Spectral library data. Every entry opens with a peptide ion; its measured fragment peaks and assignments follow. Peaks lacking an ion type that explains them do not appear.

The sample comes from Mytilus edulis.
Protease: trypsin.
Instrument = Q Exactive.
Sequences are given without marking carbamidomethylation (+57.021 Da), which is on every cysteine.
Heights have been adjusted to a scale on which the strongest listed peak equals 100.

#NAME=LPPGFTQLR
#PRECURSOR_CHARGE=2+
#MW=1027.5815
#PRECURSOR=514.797
74.060  7 Imm-T
84.044  16 Imm-Q-NH3
86.096  79 Imm-L/I
101.071  10 Imm-Q
120.080  18 Imm-F
127.086  5 int(PG-CO)
155.081  7 int(PG)
158.092  4 y1-NH3
175.118  17 y1
183.148  24 a2
211.143  10 b2
409.728  33 y7++
458.254  43 y8++
517.305  4 y4
664.375  6 y5
721.397  21 y6
801.422  6 y7-NH3
818.448  100 y7
Estimated probability: 99%